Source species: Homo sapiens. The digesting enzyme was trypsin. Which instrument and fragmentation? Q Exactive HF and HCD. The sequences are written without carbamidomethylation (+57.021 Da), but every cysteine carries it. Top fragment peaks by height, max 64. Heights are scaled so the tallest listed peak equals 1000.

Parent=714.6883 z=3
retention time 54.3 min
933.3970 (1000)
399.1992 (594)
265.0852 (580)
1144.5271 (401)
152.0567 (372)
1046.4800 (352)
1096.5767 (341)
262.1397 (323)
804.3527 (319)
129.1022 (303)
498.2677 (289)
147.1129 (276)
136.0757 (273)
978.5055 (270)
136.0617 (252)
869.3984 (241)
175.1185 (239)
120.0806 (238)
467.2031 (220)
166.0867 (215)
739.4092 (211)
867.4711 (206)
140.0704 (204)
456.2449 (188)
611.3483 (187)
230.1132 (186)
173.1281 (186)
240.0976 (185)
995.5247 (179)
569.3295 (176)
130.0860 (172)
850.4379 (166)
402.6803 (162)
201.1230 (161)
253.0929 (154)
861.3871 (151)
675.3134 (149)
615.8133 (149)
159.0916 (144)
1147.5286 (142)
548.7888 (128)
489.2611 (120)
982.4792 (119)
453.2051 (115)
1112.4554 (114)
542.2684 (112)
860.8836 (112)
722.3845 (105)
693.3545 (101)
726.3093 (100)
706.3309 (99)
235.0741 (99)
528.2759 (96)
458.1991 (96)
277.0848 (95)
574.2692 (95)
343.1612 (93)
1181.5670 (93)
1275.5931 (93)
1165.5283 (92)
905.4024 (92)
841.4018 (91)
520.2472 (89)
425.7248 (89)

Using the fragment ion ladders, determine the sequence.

The 3+ precursor ion, m/z 714.6883, has neutral mass 2141.043 Da.

y series from the C-terminal end, starting value H2O + H+ (19.018):
y1 147.1129: +128.0951 = K
y2 262.1397: +115.0268 = D
y3 399.1992: +137.0595 = H
y4 498.2677: +99.0685 = V
y5 611.3483: +113.0806 = L/I
y6 739.4092: +128.0609 = Q
y7 867.4711: +128.0619 = Q
y8 995.5247: +128.0536 = Q
y9 1096.5767: +101.0520 = T
Whole peptide (MH+) minus the last y ion: 1045.47 = residues not identified by this step

Take a proton (1.007) as the start and read the b series from the N-terminus:
b? 528.2759: +527.2686 = residues not identified by this step
b? 675.3134: +147.0375 = M(+15.99)
b? 804.3527: +129.0393 = E
b? 933.3970: +129.0443 = E
b? 1046.4800: +113.0830 = L/I
b? 1147.5286: +101.0486 = T
b? 1275.5931: +128.0645 = Q

These singly charged ions give only part of the sequence: {527.2686}M[Oxidation]EELTQQQLVHDK. Any L could be I.

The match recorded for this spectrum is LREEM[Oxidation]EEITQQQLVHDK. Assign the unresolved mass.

527.2686: LREE, 527.270 by calculation
The peptide's calculated mass is 2141.042 Da.

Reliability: very strong, 99%
Annotation:
mz,ion
129.1022,y1-18
130.0860,y1-17
147.1129,y1
230.1132,int TQ
253.0929,int HD
262.1397,y2
277.0848,int EM[Oxidation]
399.1992,y3
402.6803,b6^2
425.7248,y7-17^2
458.1991,b7-18^2
467.2031,b7^2
489.2611,y8-18^2
498.2677,y4
528.2759,b4
548.7888,y9^2
574.2692,b9^2
611.3483,y5
675.3134,b5
693.3545,p-64^3
722.3845,y6-17
739.4092,y6
804.3527,b6
850.4379,y7-17
867.4711,y7
869.3984,b7-64
905.4024,a7
933.3970,b7
978.5055,y8-17
982.4792,b8-64
995.5247,y8
1046.4800,b8
1096.5767,y9
1147.5286,b9
1275.5931,b10